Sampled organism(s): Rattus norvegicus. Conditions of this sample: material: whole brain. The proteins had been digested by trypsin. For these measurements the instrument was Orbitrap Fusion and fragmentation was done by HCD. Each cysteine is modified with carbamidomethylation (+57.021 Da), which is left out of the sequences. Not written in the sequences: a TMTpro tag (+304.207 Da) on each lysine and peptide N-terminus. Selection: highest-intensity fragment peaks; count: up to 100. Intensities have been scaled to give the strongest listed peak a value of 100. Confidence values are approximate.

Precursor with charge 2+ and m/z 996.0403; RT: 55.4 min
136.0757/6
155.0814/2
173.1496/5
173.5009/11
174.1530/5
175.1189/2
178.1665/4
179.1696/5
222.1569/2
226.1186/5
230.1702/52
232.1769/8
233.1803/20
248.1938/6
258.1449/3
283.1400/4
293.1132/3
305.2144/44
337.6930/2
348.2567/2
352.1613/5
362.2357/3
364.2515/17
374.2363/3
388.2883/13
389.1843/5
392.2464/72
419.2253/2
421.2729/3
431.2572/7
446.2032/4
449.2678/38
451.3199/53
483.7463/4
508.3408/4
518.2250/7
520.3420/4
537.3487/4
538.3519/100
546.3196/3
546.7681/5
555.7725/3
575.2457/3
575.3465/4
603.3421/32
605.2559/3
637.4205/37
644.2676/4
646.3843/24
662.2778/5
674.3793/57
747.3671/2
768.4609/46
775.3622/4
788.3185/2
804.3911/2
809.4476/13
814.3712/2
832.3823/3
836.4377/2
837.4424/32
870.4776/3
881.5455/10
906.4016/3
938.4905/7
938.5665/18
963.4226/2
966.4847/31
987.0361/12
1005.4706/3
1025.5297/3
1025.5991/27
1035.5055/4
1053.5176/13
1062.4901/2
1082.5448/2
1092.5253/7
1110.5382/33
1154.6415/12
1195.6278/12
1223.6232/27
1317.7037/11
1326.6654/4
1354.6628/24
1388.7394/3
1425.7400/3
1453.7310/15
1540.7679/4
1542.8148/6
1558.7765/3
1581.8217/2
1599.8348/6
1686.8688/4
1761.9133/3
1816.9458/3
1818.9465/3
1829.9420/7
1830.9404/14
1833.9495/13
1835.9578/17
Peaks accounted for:
mz,ion
451.3199,y1
538.3519,y2
637.4205,y3
768.4609,y4
881.5455,y5
938.5665,y6
1025.5991,y7
1154.6415,y8
1317.7037,y9
1388.7394,y10
1542.8148,y12
1599.8348,y13
392.2464,b1
449.2678,b2
546.3196,b3
603.3421,b4
674.3793,b5
837.4424,b6
966.4847,b7
1053.5176,b8
1110.5382,b9
1223.6232,b10
1354.6628,b11
1453.7310,b12
1540.7679,b13
520.3420,y2-H2O
1581.8217,y13-H2O
431.2572,b2-H2O
1035.5055,b8-H2O
1092.5253,b9-H2O
364.2515,a1
421.2729,a2
575.3465,a4
646.3843,a5
809.4476,a6
938.4905,a7
1082.5448,a9
1195.6278,a10
1326.6654,a11
1425.7400,a12
987.0361,prec-H2O^2
155.0814,internal GP
226.1186,internal PGA
258.1449,internal SGI
283.1400,internal GPGA
293.1132,internal YE
389.1843,internal PGAY
518.2250,internal PGAYE
605.2559,internal PGAYES
136.0757,imm. Y
305.2144,whole tag
Proposed peptide: SGPGAYESGIMVSK (prob. 0.99)
PTMs: only the fixed ones
Monoisotopic mass: 1990.0691 Da
Mass error: -1.5 ppm
Intensity explained: 76%
Backbone bonds with an ion: 13 of 13
From protein: Voltage-dependent calcium channel subunit alpha-2/delta-1 (Cacna2d1, P54290)